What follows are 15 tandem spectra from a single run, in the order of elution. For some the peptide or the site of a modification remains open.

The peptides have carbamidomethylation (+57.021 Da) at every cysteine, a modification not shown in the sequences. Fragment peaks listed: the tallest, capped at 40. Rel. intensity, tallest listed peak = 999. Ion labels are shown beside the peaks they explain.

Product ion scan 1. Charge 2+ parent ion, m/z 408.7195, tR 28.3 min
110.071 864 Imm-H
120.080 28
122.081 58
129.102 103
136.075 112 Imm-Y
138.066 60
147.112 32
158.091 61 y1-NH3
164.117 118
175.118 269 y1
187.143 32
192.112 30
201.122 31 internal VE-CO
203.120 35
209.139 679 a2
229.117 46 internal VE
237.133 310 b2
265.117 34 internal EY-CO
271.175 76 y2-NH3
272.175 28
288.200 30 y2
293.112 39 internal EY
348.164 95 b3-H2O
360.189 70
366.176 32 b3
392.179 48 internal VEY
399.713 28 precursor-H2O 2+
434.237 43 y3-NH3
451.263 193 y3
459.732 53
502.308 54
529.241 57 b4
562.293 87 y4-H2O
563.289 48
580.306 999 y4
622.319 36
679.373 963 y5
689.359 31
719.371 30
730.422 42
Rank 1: HVEYLR (near certain)
Elemental formula: C37H57N11O10
Share of listed intensity explained: 85%
Bonds covered: 5 of 5

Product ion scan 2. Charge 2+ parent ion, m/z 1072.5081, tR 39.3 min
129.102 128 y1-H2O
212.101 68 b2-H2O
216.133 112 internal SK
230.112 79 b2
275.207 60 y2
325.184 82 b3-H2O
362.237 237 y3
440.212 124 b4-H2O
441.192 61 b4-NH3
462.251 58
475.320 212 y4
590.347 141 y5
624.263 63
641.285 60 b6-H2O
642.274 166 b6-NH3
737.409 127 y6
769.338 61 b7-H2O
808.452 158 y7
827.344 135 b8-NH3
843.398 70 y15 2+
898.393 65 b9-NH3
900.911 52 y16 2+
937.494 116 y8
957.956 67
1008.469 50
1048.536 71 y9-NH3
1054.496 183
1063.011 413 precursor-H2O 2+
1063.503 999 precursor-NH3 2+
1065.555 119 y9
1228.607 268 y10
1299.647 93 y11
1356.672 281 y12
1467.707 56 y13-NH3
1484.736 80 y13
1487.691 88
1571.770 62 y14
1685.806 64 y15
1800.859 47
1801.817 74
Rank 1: QTIDNSQGAYQEAFDISKK with an M+1 precursor (very likely)
Elemental formula: C92H143N25O34
Share of listed intensity explained: 88%
Bonds covered: 16 of 18

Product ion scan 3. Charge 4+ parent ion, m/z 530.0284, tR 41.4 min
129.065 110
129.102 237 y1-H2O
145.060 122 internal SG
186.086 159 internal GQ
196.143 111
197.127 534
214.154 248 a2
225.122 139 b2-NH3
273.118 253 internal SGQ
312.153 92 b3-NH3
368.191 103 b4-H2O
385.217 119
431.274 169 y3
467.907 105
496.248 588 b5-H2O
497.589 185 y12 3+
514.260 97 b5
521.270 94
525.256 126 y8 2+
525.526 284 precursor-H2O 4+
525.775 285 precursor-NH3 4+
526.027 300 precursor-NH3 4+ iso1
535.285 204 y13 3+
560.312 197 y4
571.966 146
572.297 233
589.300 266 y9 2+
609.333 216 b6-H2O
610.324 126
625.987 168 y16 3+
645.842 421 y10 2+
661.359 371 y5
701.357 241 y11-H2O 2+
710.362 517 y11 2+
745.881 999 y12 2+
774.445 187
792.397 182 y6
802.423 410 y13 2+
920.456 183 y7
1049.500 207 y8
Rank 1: QLSGQLAELKEQMTEQRK (near certain)
Elemental formula: C88H153N27O31S
Share of listed intensity explained: 82%
Bonds covered: 12 of 17

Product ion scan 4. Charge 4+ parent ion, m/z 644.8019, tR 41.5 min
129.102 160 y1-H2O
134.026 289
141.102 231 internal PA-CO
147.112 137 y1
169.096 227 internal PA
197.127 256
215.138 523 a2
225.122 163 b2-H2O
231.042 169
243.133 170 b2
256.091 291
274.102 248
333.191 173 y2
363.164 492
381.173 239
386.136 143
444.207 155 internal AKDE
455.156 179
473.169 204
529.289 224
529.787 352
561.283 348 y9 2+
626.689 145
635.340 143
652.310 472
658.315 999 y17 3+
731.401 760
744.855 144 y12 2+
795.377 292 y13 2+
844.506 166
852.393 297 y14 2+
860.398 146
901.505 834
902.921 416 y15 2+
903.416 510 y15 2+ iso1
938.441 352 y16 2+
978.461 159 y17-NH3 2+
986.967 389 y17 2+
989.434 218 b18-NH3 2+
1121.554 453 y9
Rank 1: ELCSLPATNTETHPAKDETFWK with an M+1 precursor (likely); ELCSLPATN[Deamidated]TETHPAKDETFWK (long shot)
Either deamidation, or the instrument picked a heavier isotope.

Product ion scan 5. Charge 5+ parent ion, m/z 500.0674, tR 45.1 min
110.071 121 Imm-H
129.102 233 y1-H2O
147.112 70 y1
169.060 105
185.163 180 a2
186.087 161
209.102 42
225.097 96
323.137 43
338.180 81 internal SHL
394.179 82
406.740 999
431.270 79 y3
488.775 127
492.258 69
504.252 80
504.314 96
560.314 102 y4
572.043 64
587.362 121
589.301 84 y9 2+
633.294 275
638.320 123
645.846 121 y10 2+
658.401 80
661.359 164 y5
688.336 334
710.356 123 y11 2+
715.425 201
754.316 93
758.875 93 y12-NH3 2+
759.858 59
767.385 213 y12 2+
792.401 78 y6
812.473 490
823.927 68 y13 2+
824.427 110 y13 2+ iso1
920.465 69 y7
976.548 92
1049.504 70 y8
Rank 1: LVSHLTAQLNELKEQMTEQRK (near certain)
Elemental formula: C106H182N32O35S
Share of listed intensity explained: 35%
Bonds covered: 12 of 20

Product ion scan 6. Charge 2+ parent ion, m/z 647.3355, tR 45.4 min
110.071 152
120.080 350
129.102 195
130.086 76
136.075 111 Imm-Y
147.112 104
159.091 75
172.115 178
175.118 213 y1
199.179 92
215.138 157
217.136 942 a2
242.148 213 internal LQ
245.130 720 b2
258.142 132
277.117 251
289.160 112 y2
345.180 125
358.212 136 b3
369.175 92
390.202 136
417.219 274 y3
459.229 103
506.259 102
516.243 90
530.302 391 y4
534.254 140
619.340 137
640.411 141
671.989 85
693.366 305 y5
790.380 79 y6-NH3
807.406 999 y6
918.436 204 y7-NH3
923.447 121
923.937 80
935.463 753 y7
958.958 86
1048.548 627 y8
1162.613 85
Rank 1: MLLQNYLQNR with an M+1 precursor (very likely)
Elemental formula: C56H93N17O16S
Share of listed intensity explained: 65%
Bonds covered: 8 of 9

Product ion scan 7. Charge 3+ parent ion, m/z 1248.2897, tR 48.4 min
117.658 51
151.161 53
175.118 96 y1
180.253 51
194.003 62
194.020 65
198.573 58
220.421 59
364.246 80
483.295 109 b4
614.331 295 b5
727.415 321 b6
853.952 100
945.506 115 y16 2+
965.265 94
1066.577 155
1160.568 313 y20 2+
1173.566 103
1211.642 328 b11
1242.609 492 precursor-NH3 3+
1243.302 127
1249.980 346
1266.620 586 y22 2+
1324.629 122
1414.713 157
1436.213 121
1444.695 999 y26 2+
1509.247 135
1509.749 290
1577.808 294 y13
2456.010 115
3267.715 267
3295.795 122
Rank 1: LLQQMLKPGSDPDEGDEALKYYANHTAQIEIVR (very likely)
Elemental formula: C164H260N44O54S
Share of listed intensity explained: 59%
Bonds covered: 9 of 32

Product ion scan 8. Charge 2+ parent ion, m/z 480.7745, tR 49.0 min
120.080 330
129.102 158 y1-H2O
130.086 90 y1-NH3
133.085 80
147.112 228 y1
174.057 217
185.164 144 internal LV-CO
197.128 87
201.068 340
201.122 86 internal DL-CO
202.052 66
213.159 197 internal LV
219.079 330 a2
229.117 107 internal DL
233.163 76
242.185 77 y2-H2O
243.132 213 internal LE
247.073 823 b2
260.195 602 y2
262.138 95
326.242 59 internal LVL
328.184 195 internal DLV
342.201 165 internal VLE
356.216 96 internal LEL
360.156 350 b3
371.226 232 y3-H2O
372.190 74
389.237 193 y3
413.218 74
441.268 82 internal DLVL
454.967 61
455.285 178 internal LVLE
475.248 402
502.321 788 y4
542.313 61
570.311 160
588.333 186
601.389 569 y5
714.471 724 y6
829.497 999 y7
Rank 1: MDLVLELK (likely); MDLVLQ[Deamidated]LK (long shot)
The fragments do not clearly separate these candidates.

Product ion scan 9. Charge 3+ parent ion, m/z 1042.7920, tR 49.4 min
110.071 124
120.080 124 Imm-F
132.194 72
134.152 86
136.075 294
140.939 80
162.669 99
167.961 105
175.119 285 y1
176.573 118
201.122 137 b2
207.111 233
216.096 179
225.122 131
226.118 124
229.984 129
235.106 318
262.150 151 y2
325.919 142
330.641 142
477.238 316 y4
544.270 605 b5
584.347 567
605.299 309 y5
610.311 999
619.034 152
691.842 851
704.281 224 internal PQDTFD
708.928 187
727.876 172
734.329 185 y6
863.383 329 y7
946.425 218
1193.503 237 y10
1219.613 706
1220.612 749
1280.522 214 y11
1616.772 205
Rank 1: SLSQQPQDTFDLEEVQSNSEEEQSQSR with an M+1 precursor (very likely)
Elemental formula: C126H197N37O56
Share of listed intensity explained: 30%
Bonds covered: 10 of 26

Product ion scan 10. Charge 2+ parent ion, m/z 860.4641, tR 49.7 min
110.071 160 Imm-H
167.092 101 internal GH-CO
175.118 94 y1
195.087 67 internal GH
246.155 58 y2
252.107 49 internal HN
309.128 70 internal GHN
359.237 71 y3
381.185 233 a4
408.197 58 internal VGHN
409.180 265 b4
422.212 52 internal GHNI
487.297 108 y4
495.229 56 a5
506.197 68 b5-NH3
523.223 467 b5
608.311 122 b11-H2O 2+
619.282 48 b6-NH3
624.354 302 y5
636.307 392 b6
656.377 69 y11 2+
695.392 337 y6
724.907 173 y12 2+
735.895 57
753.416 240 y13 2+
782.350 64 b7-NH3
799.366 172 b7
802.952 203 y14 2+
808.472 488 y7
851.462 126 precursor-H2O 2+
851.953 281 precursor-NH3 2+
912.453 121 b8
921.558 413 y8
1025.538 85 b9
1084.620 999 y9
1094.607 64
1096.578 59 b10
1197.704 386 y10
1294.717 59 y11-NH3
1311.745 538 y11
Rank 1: DVGHNIYILAHQLAR (likely); N[Deamidated]VGHNIYILAHQLAR (long shot)
The fragments do not clearly separate these candidates.

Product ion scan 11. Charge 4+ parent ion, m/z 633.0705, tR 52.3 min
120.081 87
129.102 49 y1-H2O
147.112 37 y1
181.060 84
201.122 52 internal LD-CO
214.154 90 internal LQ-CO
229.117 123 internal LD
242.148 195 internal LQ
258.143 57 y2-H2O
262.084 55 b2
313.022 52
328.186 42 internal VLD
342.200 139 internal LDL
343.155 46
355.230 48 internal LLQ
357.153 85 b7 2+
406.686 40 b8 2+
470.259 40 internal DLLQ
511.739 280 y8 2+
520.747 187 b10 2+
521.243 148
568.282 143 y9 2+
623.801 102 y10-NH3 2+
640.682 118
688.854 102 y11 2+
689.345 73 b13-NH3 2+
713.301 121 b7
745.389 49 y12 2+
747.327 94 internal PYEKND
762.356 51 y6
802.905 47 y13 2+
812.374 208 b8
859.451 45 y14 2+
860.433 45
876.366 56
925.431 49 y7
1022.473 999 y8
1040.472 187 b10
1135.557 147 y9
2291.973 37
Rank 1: NM[Oxidation]GAHSVVLDLLQIPYEKNDEK (near certain)
Elemental formula: C110H177N29O37S
Share of listed intensity explained: 85%
Bonds covered: 11 of 21

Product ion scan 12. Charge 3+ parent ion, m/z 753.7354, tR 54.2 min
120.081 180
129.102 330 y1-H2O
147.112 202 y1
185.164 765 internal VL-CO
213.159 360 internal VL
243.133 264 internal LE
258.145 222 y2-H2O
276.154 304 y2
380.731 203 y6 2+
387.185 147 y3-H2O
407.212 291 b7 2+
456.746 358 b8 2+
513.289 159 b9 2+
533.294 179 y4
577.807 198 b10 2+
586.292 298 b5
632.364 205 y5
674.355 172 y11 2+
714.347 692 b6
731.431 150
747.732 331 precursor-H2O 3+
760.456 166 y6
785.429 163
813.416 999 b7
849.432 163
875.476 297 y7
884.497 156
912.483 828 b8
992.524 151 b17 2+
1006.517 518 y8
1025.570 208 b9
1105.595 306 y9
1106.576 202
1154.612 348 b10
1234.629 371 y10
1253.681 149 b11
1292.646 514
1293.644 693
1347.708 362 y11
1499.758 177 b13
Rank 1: RNSLDQVVLEVMDKVKEEK (near certain)
Elemental formula: C96H167N27O33S
Share of listed intensity explained: 83%
Bonds covered: 13 of 18

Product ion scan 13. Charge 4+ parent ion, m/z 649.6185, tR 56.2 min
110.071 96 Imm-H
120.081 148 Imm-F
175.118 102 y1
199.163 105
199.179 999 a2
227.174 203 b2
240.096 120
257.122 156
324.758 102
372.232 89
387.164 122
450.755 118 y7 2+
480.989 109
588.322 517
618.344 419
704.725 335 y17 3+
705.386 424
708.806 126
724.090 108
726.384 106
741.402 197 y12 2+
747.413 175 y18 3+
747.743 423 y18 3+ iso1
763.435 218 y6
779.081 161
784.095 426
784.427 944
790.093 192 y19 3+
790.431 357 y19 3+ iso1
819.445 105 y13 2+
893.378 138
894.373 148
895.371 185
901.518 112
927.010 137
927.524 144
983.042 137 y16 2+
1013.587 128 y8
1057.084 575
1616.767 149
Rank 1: LIQQFLTLRPDQQLHIFNTLR with an M+1 precursor (very likely)
Elemental formula: C119H192N34O31
Share of listed intensity explained: 41%
Bonds covered: 10 of 20

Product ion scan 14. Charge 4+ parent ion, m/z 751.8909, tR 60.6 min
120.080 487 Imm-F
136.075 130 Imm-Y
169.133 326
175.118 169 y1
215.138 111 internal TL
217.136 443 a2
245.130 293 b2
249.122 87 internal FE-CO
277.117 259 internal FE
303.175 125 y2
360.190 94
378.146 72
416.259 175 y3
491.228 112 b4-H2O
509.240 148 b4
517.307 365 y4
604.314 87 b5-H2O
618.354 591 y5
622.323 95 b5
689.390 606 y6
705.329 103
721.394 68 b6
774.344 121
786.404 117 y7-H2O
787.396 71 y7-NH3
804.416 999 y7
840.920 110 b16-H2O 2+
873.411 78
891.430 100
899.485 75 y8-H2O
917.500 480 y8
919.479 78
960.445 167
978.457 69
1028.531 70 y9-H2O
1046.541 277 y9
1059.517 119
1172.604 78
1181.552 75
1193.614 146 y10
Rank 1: IMYTLVSVPHGNDIASLFELDATTLQR (near certain)
Elemental formula: C134H214N34O42S
Share of listed intensity explained: 82%
Bonds covered: 14 of 26

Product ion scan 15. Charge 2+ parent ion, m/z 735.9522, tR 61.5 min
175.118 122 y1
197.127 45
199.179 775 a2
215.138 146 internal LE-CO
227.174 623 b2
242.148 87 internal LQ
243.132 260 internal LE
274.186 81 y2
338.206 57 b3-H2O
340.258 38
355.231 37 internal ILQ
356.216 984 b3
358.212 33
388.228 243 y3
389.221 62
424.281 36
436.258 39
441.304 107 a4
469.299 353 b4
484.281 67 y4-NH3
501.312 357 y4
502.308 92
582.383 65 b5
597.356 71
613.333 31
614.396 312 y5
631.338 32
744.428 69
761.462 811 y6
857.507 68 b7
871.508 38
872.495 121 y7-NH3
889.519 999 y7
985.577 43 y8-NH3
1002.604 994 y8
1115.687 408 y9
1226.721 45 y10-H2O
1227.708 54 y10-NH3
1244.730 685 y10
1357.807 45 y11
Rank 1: ILEILQFILNVR (toss-up); IIEILQFILNVR (toss-up)
I/L variants: identical fragment masses.

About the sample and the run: Sample source (organism): Homo sapiens. Protein cleavage by trypsin. Fragmentation mode: HCD.